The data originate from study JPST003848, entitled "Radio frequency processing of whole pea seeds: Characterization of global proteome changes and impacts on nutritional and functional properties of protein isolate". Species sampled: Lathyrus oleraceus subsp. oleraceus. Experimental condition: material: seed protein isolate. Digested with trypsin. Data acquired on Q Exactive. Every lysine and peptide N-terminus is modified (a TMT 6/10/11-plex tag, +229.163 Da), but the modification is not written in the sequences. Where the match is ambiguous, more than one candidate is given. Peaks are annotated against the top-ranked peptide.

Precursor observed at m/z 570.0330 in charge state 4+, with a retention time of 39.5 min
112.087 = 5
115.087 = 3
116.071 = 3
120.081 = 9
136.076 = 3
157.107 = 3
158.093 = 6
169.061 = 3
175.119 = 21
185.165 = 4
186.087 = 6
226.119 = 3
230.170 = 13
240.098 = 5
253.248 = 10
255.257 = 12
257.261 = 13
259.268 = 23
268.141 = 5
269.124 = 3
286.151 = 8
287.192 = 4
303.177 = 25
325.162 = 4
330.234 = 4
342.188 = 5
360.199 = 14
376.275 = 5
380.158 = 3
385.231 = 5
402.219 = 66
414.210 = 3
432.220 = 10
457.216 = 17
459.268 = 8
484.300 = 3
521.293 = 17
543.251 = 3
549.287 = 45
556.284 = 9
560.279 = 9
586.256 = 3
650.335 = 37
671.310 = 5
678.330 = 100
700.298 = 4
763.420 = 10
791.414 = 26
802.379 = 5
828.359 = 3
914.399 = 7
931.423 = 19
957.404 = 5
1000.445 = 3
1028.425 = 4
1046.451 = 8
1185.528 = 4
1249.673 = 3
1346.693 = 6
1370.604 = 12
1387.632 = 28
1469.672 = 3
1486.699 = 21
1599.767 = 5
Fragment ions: 175.119 = y1; 303.177 = y2; 432.220 = y3; 560.279 = y4; 802.379 = y6; 931.423 = y7; 1046.451 = y8; 1387.632 = y11; 1486.699 = y12; 287.192 = b1; 402.219 = b2; 549.287 = b3; 678.330 = b4; 791.414 = b5; 1346.693 = b10; 157.107 = y1-H2O; 158.093 = y1-NH3; 286.151 = y2-NH3; 414.210 = y3-H2O; 543.251 = y4-NH3; 671.310 = y5-NH3; 914.399 = y7-NH3; 1185.528 = y9-NH3; 1370.604 = y11-NH3; 1469.672 = y12-NH3; 521.293 = a3; 650.335 = a4; 763.420 = a5; 186.087 = internal GQ; 342.188 = internal GQR; 457.216 = internal GQRN(+0.98); 112.087 = immonium R-NH3; 120.081 = immonium F; 230.170 = tag ion
Peptide: GDFELVGQRN(+0.98)ENQQEQR
Conf.: 98%
Next best: none
Mods: deamidation on N10
Monoisotopic mass: 2276.0984 Da
Intensity explained: 76%
Cleavages seen: 13 of 16
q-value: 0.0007
Observed mass: 2276.103 Da